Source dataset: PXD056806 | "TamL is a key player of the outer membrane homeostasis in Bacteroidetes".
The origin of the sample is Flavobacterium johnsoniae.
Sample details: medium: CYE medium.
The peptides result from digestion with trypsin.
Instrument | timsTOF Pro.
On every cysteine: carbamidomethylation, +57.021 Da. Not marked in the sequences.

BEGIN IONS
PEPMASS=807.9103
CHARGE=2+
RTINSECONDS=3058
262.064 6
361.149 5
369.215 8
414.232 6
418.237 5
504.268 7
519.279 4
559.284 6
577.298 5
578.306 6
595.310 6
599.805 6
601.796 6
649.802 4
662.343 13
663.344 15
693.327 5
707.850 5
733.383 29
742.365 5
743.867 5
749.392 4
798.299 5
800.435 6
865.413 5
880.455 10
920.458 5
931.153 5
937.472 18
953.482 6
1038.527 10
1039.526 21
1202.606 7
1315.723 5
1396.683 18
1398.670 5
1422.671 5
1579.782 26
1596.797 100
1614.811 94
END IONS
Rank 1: ISVNYTGFAGTSQAAK
Probability: 99%
Not ruled out: -
Chemical formula: C71H111N19O24
Calculated mass: 1613.8049 Da
Mass error: +0.7 ppm
Intensity explained: 48%
Backbone bonds with an ion: 8 of 15
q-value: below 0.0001
Protein: TonB-linked outer membrane protein, SusC/RagA family (SAMN05444388_101374, A0A1M5GE35)
Assigned peaks: b4 at 414.232 | y5 at 504.268 | b5-H2O at 559.284 | b5 at 577.298 | y13-NH3++ at 649.802 | y7 at 662.343 | y14++ at 707.850 | y8 at 733.383 | y15-H2O++ at 742.365 | b8-NH3 at 865.413 | y9 at 880.455 | y10-NH3 at 920.458 | y10 at 937.472 | b9 at 953.482 | y11 at 1038.527 | y14-H2O at 1396.683 | prec at 1614.811